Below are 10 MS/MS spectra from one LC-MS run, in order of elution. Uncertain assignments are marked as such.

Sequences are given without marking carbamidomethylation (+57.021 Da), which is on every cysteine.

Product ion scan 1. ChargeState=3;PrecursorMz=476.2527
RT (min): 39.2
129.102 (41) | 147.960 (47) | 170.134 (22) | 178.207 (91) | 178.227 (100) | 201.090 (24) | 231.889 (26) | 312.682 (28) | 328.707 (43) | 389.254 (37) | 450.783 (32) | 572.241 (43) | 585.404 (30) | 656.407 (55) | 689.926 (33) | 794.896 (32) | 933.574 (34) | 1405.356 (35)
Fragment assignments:
* 129.102 = y1-H2O
* 328.707 = y5^2+
* 389.254 = y2
* 572.241 = b5
* 656.407 = y5
Best candidate: EHSAFQAPAVK[+114.0429]K, moderate, 80%; or EHSAFQAPAVKK[+114.0429], very weak, 5%
Protein: Translocating chain-associated membrane protein 1 (TRAM1, Q15629) | Taxon: Homo sapiens

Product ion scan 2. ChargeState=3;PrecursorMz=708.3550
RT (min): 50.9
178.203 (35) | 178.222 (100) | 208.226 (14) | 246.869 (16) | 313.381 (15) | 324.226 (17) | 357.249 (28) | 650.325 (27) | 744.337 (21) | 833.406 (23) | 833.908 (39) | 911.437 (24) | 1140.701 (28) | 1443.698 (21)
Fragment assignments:
* 650.325 = y5
* 833.406 = y13^2+
* 833.908 = y13^2+ isotope
* 911.437 = y15^2+
Best candidate: TTVGVDGSLYK[+114.0429]THPQYSR, weak, 60%

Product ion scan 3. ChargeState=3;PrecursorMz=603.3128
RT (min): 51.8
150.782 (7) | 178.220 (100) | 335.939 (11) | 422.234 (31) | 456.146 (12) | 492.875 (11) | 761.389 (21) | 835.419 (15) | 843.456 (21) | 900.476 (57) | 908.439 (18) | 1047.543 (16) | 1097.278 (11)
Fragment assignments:
* 422.234 = y6^2+
* 761.389 = b6
* 843.456 = y6
* 900.476 = y7
* 908.439 = b7
* 1047.543 = y8
Best candidate: LKEENFFGPK[+114.0429]EEVK, weak, 55%

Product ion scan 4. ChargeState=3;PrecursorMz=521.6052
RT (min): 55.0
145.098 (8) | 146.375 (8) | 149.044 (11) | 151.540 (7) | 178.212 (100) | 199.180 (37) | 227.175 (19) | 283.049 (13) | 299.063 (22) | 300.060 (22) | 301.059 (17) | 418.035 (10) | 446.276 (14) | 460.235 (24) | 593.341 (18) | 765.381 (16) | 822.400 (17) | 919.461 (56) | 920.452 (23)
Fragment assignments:
* 199.180 = a2
* 227.175 = b2
* 446.276 = y3
* 460.235 = y8^2+
* 593.341 = y4
* 765.381 = y6
* 919.461 = y8
Best candidate: ILATMNPGGDFGK[+114.0429]K, strong, 90%
Modifications: a diglycine remnant of ubiquitin on K13 | Error: +1.0 ppm | Explained intensity: 42% | Protein: Midasin (MDN1, Q9NU22) | Taxon: Homo sapiens | Stretches of unproven order: A3-N6, P7-G8, G9-D10, G12-K14

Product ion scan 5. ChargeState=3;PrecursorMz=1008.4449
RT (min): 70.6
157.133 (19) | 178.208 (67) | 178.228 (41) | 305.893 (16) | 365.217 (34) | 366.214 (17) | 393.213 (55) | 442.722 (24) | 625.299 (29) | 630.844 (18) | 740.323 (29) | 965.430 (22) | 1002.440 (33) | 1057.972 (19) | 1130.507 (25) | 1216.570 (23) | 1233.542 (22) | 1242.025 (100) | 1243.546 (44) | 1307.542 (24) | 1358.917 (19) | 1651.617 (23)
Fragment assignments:
* 393.213 = b4-NH3
* 625.299 = y5
* 740.323 = y6
* 965.430 = y7-NH3
* 1002.440 = prec-H2O^3+
* 1242.025 = y21^2+
* 1307.542 = y22^2+
Best candidate: QPAIMPGQSYGLEDGSCSYK[+114.0429]DFSESR, weak, 60%

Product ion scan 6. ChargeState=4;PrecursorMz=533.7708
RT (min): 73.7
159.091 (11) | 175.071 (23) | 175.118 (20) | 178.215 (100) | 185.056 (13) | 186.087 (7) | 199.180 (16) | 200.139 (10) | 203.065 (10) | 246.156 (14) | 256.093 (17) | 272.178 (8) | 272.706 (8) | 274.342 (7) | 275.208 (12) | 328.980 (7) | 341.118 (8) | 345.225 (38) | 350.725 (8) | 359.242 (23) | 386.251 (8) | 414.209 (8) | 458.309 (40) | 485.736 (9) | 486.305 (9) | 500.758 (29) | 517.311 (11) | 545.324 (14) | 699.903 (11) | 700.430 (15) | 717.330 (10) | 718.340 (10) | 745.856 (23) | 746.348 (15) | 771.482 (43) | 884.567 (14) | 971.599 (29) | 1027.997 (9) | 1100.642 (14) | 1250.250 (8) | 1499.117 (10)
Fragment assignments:
* 159.091 = imm(W)
* 175.118 = y1
* 246.156 = y2
* 359.242 = y3
* 545.324 = y4
* 717.330 = b10^2+
* 745.856 = b11^2+
Best candidate: K[+114.0429]KGWWYAHFDGPWIAR, weak, 60%; or KK[+114.0429]GWWYAHFDGPWIAR, very weak, 30%
Protein: Unconventional myosin-VI (MYO6, Q9UM54) | Taxon: Homo sapiens

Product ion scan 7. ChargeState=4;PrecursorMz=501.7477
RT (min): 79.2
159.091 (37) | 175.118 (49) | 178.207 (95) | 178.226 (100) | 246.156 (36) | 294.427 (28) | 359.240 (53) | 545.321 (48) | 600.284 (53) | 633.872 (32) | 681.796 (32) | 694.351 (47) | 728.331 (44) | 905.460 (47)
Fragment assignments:
* 159.091 = imm(W)
* 175.118 = y1
* 246.156 = y2
* 359.240 = y3
* 545.321 = y4
* 681.796 = b10^2+
Best candidate: K[+114.0429]GWWYAHFDGPWIAR, strong, 90%
Modifications: a diglycine remnant of ubiquitin on K1 | Error: +1.3 ppm | Explained intensity: 36% | Protein: Unconventional myosin-VI (MYO6, Q9UM54) | Taxon: Homo sapiens | Stretches of unproven order: K1-G10

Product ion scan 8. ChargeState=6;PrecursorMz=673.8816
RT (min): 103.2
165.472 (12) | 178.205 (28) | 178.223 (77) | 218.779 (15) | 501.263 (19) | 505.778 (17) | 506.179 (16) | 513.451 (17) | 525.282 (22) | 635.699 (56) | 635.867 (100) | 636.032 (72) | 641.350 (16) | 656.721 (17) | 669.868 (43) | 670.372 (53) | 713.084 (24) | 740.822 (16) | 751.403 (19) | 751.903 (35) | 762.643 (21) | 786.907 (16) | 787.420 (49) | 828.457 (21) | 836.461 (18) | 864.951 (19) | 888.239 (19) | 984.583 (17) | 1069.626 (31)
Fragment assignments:
* 501.263 = y12^3+
* 641.350 = y10^2+
* 669.868 = y11^2+
* 670.372 = y11^2+ isotope
* 751.403 = b7
* 786.907 = y13^2+
* 864.951 = y15^2+
Best candidate: MVPPVQVSPLIKLGRYSALFLGVAYGATRYNYLKPR, weak, 60%

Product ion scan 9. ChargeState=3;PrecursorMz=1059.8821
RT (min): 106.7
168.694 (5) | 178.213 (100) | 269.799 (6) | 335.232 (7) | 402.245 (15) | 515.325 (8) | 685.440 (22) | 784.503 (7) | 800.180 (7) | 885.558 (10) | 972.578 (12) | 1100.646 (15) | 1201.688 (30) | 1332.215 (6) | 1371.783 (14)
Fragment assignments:
* 402.245 = y4
* 515.325 = y5
* 685.440 = y7
* 784.503 = y8
* 885.558 = y9
* 972.578 = y10
* 1100.646 = y11
* 1201.688 = y12
* 1371.783 = y14
Best candidate: NGGWTSWKPLWLCGYGLTQSTVGIIGLGR, strong, 90%
Modifications: only the fixed ones | Error: +0.5 ppm | Explained intensity: 50% | Protein: Glyoxylate reductase/hydroxypyruvate reductase (GRHPR, Q9UBQ7) | Taxon: Homo sapiens | Stretches of unproven order: N1-Y15, G16-L17, G23-I24, G26-R29

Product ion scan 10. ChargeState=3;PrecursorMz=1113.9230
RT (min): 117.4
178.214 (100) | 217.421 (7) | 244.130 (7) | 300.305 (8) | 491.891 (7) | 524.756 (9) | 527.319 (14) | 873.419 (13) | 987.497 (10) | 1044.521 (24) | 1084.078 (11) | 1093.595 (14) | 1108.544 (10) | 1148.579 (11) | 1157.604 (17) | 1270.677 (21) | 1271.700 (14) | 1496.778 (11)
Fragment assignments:
* 527.319 = b5
* 987.497 = y9
* 1044.521 = y10
* 1157.604 = y11
* 1270.677 = y12
Best candidate: VADKIQLINNMLDKVNEMIIGGGM[+15.9949]AFTFLK, weak, 60%

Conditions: The biological source of the sample is Homo sapiens. Recorded for this sample: strain: HEK293T; material: cells; genotype: mysterin RING finger and RZ finger mutant (H4014N/H4509A) overexpression; extract: K-ε-GG ubiquitin remnant peptide enrichment. Cleaved with trypsin. Precursors were fragmented using HCD; instrument: Orbitrap Fusion Lumos.